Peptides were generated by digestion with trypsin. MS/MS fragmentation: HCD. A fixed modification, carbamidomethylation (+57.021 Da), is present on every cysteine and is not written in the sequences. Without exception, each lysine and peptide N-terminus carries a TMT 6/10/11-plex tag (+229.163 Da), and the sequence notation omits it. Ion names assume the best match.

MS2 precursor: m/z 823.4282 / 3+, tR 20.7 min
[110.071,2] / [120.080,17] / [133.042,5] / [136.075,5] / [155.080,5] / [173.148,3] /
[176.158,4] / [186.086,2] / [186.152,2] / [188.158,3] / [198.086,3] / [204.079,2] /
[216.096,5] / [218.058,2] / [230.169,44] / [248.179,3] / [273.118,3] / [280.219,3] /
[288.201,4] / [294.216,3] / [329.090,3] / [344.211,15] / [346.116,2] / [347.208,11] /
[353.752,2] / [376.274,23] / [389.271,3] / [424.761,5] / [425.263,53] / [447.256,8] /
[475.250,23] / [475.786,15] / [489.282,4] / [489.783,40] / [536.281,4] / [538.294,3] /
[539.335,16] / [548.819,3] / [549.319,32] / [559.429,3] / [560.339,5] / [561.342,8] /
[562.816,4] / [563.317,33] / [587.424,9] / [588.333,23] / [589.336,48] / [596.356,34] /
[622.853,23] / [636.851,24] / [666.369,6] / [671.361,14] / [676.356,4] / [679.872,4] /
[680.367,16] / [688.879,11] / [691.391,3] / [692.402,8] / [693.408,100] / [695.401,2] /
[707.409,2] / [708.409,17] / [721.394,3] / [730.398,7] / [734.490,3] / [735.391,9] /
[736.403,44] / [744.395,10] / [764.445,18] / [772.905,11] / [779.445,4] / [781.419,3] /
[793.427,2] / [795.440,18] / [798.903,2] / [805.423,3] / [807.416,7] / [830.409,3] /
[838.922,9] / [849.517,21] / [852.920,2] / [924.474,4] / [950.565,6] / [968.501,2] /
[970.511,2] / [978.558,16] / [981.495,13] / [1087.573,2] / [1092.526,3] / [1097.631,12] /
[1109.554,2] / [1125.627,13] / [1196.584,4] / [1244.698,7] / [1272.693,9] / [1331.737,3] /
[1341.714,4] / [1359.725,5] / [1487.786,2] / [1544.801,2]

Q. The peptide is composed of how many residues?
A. A total of 15 residues.

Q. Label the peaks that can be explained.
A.
mz,ion
376.274,y1
539.335,y2
596.356,y3
693.408,y4
347.208,y4++
764.445,y5
924.474,y6
981.495,y7
1109.554,y8
1196.584,y9
587.424,b1
294.216,b1++
734.490,b2
849.517,b3
425.263,b3++
978.558,b4
489.783,b4++
1125.627,b5
563.317,b5++
1272.693,b6
636.851,b6++
1359.725,b7
680.367,b7++
1487.786,b8
744.395,b8++
1544.801,b9
772.905,b9++
852.920,b10++
1092.526,y8-NH3
1341.714,b7-H2O
671.361,b7-H2O++
735.391,b8-H2O++
559.429,a1
950.565,a4
1097.631,a5
1244.698,a6
1331.737,a7
155.080,internal PG
186.086,internal QG
198.086,internal SQ-H2O
216.096,internal SQ
218.058,internal GC
273.118,internal SQG
346.116,internal QGC
120.080,imm F
133.042,imm C(cam)
136.075,imm Y
230.169,intact tag

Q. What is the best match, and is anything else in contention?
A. KFDEFFSQGCAPGYK [very high, 99%]

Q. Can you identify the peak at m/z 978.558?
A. mz=978.558; ion=b4; description=the first 4 residues (KFDE), charge 1+

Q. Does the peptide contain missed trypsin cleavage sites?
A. Cleavage was missed after K1, for a total of 1.

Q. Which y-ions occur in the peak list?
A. y1, y2, y3, y4, y5, y6, y7, y8 and y9.